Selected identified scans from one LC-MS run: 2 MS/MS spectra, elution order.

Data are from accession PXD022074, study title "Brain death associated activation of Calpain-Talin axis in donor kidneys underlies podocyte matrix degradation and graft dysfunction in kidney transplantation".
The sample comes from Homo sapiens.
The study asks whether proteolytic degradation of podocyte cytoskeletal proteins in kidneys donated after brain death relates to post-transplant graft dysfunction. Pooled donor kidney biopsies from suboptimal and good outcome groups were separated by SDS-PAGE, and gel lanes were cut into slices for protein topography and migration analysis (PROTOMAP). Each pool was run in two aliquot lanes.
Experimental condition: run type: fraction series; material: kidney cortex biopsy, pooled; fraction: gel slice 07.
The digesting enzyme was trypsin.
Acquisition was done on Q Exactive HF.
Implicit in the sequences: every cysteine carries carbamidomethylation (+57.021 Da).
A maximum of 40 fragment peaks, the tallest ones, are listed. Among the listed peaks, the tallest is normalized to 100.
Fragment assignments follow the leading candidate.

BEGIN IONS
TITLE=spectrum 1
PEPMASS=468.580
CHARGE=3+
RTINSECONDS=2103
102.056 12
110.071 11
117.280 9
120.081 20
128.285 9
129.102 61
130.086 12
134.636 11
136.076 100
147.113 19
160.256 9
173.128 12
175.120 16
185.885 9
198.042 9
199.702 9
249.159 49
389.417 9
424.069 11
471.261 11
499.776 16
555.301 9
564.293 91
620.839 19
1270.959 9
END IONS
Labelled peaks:
| m/z | ion |
|---|---|
| 175.120 | y1 |
| 499.776 | y9^2+ |
| 564.293 | y10^2+ |
| 620.839 | y11^2+ |
| 249.159 | a2 |
| 102.056 | imm E |
| 136.076 | imm Y |
Proposed peptide: YIEELERGPAAR
Confidence: fairly confident

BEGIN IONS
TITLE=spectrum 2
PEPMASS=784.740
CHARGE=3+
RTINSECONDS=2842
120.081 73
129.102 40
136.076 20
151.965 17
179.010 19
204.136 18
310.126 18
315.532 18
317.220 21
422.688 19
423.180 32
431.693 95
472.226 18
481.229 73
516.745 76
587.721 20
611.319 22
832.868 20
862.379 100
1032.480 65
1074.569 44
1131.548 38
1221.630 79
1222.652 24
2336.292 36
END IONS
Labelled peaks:
| m/z | ion |
|---|---|
| 204.136 | y2 |
| 317.220 | y3 |
| 1074.569 | y10 |
| 1221.630 | y11 |
| 611.319 | y11^2+ |
| 862.379 | b7 |
| 431.693 | b7^2+ |
| 481.229 | b8^2+ |
| 1032.480 | b9 |
| 516.745 | b9^2+ |
| 1131.548 | b10 |
| 129.102 | y1-H2O |
| 422.688 | b7-H2O^2+ |
| 423.180 | b7-NH3^2+ |
| 472.226 | b8-H2O^2+ |
| 120.081 | imm F |
| 136.076 | imm Y |
Proposed peptide: QNRYDGQVAVFGSDLQEKLGK
Confidence: fairly confident